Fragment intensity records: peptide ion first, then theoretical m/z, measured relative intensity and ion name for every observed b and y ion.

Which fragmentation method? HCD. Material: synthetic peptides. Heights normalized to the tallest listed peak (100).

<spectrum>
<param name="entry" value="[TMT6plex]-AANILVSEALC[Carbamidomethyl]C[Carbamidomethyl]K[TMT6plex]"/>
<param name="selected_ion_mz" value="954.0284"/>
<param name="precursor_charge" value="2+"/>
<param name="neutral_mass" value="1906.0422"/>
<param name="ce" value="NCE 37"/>
<peak_list>
<pt moz="301.207" relInt="44" label="b1"/>
<pt moz="372.244" relInt="34" label="b2"/>
<pt moz="376.276" relInt="35" label="y1"/>
<pt moz="486.287" relInt="100" label="b3"/>
<pt moz="536.306" relInt="28" label="y2"/>
<pt moz="599.371" relInt="74" label="b4"/>
<pt moz="696.337" relInt="38" label="y3"/>
<pt moz="712.456" relInt="70" label="b5"/>
<pt moz="809.421" relInt="20" label="y4"/>
<pt moz="811.524" relInt="32" label="b6"/>
<pt moz="880.458" relInt="23" label="y5"/>
<pt moz="898.556" relInt="11" label="b7"/>
<pt moz="1009.501" relInt="10" label="y6"/>
<pt moz="1027.599" relInt="14" label="b8"/>
<pt moz="1096.533" relInt="38" label="y7"/>
<pt moz="1098.636" relInt="13" label="b9"/>
<pt moz="1195.601" relInt="19" label="y8"/>
<pt moz="1211.720" relInt="4" label="b10"/>
<pt moz="1308.685" relInt="16" label="y9"/>
<pt moz="1371.750" relInt="1" label="b11"/>
<pt moz="1421.769" relInt="4" label="y10"/>
<pt moz="1535.812" relInt="2" label="y11"/>
<pt moz="1606.849" relInt="3" label="y12"/>
</peak_list>
</spectrum>

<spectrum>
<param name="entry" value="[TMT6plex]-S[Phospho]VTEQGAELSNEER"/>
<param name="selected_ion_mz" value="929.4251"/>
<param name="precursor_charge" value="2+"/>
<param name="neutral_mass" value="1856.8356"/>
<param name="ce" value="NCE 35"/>
<peak_list>
<pt moz="175.119" relInt="100" label="y1"/>
<pt moz="304.162" relInt="88" label="y2"/>
<pt moz="397.169" relInt="54" label="b1"/>
<pt moz="433.204" relInt="10" label="y3"/>
<pt moz="496.237" relInt="3" label="b2"/>
<pt moz="547.247" relInt="15" label="y4"/>
<pt moz="634.279" relInt="25" label="y5"/>
<pt moz="726.327" relInt="8" label="b4"/>
<pt moz="747.363" relInt="57" label="y6"/>
<pt moz="854.386" relInt="10" label="b5"/>
<pt moz="876.406" relInt="17" label="y7"/>
<pt moz="911.407" relInt="10" label="b6"/>
<pt moz="947.443" relInt="15" label="y8"/>
<pt moz="982.444" relInt="5" label="b7"/>
<pt moz="1004.464" relInt="47" label="y9"/>
<pt moz="1111.487" relInt="10" label="b8"/>
<pt moz="1132.523" relInt="37" label="y10"/>
<pt moz="1261.566" relInt="24" label="y11"/>
<pt moz="1362.613" relInt="43" label="y12"/>
<pt moz="1461.682" relInt="25" label="y13"/>
</peak_list>
</spectrum>

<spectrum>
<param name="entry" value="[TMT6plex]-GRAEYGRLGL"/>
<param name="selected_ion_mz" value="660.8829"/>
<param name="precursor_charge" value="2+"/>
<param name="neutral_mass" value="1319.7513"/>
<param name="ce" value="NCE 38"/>
<peak_list>
<pt moz="132.102" relInt="12" label="y1"/>
<pt moz="189.123" relInt="30" label="y2"/>
<pt moz="287.192" relInt="13" label="b1"/>
<pt moz="302.207" relInt="9" label="y3"/>
<pt moz="403.722" relInt="2" label="b5²⁺"/>
<pt moz="432.232" relInt="6" label="b6²⁺"/>
<pt moz="443.293" relInt="32" label="b2"/>
<pt moz="458.309" relInt="6" label="y4"/>
<pt moz="510.283" relInt="100" label="b7²⁺"/>
<pt moz="514.330" relInt="8" label="b3"/>
<pt moz="515.330" relInt="14" label="y5"/>
<pt moz="517.791" relInt="7" label="y9²⁺"/>
<pt moz="566.825" relInt="10" label="b8²⁺"/>
<pt moz="595.336" relInt="39" label="b9²⁺"/>
<pt moz="643.372" relInt="66" label="b4"/>
<pt moz="678.393" relInt="58" label="y6"/>
<pt moz="806.436" relInt="4" label="b5"/>
<pt moz="807.436" relInt="11" label="y7"/>
<pt moz="863.457" relInt="11" label="b6"/>
<pt moz="878.473" relInt="32" label="y8"/>
</peak_list>
</spectrum>